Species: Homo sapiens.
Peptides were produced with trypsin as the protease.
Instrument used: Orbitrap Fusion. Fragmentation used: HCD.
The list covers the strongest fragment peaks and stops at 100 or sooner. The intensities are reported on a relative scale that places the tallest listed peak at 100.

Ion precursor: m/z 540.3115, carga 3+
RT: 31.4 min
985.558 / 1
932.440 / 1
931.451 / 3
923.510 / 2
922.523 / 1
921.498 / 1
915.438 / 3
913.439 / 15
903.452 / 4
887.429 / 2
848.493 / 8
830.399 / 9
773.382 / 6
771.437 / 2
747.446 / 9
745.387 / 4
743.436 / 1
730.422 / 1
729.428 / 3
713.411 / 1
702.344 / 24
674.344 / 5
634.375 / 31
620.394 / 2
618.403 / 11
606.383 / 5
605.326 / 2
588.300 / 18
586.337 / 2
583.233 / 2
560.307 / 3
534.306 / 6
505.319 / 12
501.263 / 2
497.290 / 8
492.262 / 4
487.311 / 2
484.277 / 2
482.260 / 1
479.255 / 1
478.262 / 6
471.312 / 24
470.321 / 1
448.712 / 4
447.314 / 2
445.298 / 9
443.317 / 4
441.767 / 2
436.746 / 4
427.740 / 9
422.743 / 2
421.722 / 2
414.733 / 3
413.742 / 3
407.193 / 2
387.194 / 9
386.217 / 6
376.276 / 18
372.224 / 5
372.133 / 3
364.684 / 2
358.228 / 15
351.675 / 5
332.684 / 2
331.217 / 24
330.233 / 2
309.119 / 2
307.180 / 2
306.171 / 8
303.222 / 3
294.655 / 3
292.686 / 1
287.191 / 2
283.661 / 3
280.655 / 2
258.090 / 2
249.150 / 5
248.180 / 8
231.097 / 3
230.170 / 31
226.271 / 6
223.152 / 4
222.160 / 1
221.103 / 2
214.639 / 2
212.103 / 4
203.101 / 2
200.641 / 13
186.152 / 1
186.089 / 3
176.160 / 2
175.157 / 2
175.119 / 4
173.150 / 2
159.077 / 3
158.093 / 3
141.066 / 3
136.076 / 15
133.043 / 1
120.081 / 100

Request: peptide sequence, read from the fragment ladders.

For precursor m/z 540.3115 and charge 3+: neutral mass 1617.913 Da.

y series, read from the C-terminus, starting from water plus a proton (19.018):
y1 376.276: +357.258 = K(+229.16)
y2 505.319: +129.043 = E
y3 618.403: +113.084 = L/I
y4 747.446: +129.043 = E
y5 848.493: +101.047 = T
y6 985.558: +137.065 = H
Step from the last y ion to MH+: 633.36 = a gap of unknown composition

The b ions, taken from the N-terminus, build up from a proton (1.007):
b1 358.228: +357.221 = Q with the terminal +229.16
b2 471.312: +113.084 = L/I
b3 634.375: +163.063 = Y
b4 771.437: +137.062 = H

With a calculated mass of 1617.913 Da, [TMT6plex]-QIYHTELEK[TMT6plex] is the matched peptide. Caveat: nothing in these steps tells L from I.

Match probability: 0.99
Explained peaks: y1 (376.28), y2 (505.32), y3 (618.40), y4 (747.45), y5 (848.49), y6 (985.56), b1 (358.23), b2 (471.31), b3 (634.38), b4 (771.44), b4(2+) (386.22), b5(2+) (436.75), b6(2+) (501.26), y2-18 (487.31), y4-18 (729.43), y4-17 (730.42), y6-18(2+) (484.28), b5-18(2+) (427.74), b6-18(2+) (492.26), a1 (330.23), a2 (443.32), a3 (606.38), a4 (743.44), precursor-18(3+) (534.31), Imm-Y (136.08), intact tag (230.17)